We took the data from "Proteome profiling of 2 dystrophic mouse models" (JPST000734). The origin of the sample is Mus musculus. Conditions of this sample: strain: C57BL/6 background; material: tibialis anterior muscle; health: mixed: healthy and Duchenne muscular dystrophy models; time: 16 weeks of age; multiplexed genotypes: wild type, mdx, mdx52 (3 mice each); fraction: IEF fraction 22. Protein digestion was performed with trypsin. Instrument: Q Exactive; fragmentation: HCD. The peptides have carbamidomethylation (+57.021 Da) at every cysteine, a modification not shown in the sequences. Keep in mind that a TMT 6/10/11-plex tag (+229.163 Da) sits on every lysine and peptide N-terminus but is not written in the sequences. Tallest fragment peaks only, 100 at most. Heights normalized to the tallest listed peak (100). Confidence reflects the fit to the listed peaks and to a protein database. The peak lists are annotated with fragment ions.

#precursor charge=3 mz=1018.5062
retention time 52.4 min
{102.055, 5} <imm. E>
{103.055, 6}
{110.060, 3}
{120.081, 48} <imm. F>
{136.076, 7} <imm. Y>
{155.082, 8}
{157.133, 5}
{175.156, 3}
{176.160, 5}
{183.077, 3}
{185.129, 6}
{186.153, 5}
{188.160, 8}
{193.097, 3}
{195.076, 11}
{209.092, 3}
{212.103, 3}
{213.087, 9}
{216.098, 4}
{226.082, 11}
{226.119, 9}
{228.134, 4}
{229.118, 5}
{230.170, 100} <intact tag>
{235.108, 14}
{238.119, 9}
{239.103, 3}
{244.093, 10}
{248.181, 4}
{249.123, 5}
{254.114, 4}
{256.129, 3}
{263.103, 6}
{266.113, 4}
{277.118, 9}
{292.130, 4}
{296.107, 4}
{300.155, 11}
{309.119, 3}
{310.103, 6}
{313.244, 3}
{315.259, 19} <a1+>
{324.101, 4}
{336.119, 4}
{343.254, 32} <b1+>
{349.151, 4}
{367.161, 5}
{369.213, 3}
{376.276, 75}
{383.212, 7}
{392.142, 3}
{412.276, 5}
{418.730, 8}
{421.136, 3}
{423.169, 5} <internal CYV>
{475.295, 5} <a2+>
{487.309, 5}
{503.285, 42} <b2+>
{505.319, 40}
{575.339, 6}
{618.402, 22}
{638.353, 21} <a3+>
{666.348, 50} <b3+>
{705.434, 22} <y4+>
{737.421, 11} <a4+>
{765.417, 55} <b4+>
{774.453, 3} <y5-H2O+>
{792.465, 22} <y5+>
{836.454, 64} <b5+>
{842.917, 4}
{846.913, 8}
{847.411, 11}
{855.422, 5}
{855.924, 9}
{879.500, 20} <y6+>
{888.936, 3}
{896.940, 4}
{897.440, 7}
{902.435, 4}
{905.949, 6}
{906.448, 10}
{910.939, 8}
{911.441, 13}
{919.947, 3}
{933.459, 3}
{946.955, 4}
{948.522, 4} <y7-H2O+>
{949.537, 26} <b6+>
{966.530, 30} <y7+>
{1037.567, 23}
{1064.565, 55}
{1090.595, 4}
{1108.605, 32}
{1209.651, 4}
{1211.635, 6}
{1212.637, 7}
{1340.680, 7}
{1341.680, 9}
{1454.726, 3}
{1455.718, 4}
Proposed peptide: LCYVALGFEQEM[+15.9949]ATAASSSSLEKS (prob. 0.90)
PTMs: oxidation on M12
Intensity explained: 47%
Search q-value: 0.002
Protein's organism: Mus musculus
Precursor neutral mass: 3052.497 Da
Cleavage: one end was not made by the enzyme
Order not shown by the fragments: G7-S17, L21-S24